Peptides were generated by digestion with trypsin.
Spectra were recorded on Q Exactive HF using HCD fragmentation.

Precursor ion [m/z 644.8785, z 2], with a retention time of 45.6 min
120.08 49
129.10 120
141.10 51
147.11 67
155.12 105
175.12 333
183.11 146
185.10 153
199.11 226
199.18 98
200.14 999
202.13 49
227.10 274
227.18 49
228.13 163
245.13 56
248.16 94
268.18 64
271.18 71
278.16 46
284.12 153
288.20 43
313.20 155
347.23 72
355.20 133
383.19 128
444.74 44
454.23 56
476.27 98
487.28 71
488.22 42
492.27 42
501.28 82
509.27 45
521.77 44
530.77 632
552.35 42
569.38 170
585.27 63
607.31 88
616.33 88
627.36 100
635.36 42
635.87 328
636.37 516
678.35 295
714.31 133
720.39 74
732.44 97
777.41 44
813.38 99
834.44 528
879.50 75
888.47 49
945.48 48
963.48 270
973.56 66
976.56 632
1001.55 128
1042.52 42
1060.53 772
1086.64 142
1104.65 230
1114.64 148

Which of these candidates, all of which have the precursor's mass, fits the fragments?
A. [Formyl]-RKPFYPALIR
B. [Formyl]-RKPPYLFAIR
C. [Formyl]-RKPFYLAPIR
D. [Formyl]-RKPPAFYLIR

[Formyl]-RKPFYPALIR, listed as A.

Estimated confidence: 0.85
Fragment matches: immonium F (120.08), y1 (175.12), b1 (185.10), y2-NH3 (271.18), y2 (288.20), b2 (313.20), b7^2 (444.74), b8-H2O^2 (492.27), b8^2 (501.28), y5-NH3 (552.35), y5 (569.38), p-H2O^2 (635.87), p-NH3^2 (636.37), b5 (720.39), y6 (732.44), y7 (879.50), b7 (888.47), a8 (973.56), y8 (976.56), b8 (1001.55), a9 (1086.64), y9 (1104.65), b9 (1114.64)